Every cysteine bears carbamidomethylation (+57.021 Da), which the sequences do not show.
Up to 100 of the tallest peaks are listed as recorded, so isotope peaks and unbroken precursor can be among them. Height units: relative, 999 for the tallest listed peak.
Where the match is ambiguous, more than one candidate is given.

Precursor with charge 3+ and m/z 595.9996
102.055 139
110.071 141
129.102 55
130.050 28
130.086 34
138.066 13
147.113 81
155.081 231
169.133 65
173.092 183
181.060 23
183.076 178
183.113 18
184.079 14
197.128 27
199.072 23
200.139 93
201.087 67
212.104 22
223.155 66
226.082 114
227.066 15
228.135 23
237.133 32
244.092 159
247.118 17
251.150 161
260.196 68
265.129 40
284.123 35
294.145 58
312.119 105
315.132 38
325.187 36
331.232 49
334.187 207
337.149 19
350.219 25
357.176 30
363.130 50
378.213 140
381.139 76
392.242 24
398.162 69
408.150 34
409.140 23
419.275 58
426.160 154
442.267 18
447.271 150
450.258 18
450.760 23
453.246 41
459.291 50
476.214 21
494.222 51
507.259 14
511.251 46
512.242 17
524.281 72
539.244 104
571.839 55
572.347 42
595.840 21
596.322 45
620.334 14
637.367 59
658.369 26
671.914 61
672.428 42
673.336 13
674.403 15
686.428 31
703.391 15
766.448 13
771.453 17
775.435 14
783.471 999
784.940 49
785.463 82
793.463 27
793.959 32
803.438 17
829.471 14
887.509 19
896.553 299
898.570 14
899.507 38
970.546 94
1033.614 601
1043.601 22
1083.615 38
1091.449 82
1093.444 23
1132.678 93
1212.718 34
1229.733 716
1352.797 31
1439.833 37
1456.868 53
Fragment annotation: 102.055 a1, 110.071 immonium H, 129.102 y1-H2O, 130.086 y1-NH3, 147.113 y1, 169.133 internal PV-CO, 173.092 a2, 183.076 b2-H2O, 184.079 b2-H2O isotope, 197.128 internal PV, 200.139 internal NI-CO, 201.087 b2, 212.104 internal PN, 223.155 internal HL-CO, 226.082 internal EN-H2O, 228.135 internal NI, 237.133 internal VH, 244.092 internal EN, 251.150 internal HL, 260.196 y2, 312.119 b3-H2O, 315.132 internal AEN, 325.187 internal NIP, 331.232 y3, 334.187 internal PVH, 350.219 internal VHL, 357.176 internal ENI, 392.242 y7 2+, 426.160 b4-H2O, 442.267 y4-NH3, 447.271 internal IPVH, 453.246 internal PNIQ, 459.291 y4, 524.281 internal PNIQA, 539.244 b5-H2O, 637.367 internal PNIQAL, 658.369 internal PVHLPN, 671.914 y12 2+, 686.428 y6, 766.448 y7-NH3, 783.471 y7, 784.940 y14-NH3 2+, 793.463 y14 2+, 793.959 y14 2+ isotope, 896.553 y8, 1033.614 y9, 1132.678 y10, 1212.718 y11-NH3, 1229.733 y11, 1439.833 y13-NH3, 1456.868 y13
Leading candidate: EAENIPVHLPNIQALK
Certainty: firm
Alternatives: nothing close
Elemental formula: C80H132N22O24
Calculated monoisotopic mass: 1784.9785 Da
Precursor error: -0.8 ppm
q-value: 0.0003
Order not fixed by the main ion series: E1-A2, N11-I12

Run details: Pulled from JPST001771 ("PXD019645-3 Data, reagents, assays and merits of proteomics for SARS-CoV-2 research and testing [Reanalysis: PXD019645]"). The sample: material: cells. Digestion was done with trypsin. Instrument: Orbitrap Fusion Lumos.